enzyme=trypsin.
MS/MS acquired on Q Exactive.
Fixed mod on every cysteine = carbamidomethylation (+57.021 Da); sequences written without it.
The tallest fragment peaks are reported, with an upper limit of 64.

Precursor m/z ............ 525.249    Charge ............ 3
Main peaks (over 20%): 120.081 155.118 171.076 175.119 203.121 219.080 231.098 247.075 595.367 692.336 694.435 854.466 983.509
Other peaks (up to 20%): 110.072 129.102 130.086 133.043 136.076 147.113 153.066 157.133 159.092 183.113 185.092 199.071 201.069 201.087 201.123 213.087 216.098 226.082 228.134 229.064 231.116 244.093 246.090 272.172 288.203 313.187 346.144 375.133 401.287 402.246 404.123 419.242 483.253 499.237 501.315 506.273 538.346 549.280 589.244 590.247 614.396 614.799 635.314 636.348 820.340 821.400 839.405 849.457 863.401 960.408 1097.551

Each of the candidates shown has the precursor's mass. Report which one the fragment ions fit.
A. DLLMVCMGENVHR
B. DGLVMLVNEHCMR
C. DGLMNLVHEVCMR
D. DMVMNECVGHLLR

It's D: DMVMNECVGHLLR. b and y ions matched in the spectrum: 1 for A, 1 for B, 1 for C and 13 for D.

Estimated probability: 99%
Interpreted peaks: 110.072 (imm H), 133.043 (imm C(cam)), 175.119 (y_1), 203.121 (int. MV-CO), 216.098 (int. NE-CO), 219.080 (a_2), 226.082 (int. NE-H2O), 229.064 (b_2-H2O), 231.116 (int. MV), 244.093 (int. NE), 246.090 (int. MN), 247.075 (b_2), 288.203 (y_2), 346.144 (b_3), 375.133 (int. MNE), 401.287 (y_3), 404.123 (int. NEC), 483.253 (y_8-H2O++), 538.346 (y_4), 549.280 (y_9++), 595.367 (y_5), 614.799 (y_10++), 694.435 (y_6), 854.466 (y_7), 983.509 (y_8), 1097.551 (y_9)
Further peaks fit a co-eluting peptide: DPFGESPFR (2+), giving 213.087 (b_2), 419.242 (y_3), 506.273 (y_4), 635.314 (y_5), 692.336 (y_6), 839.405 (y_7)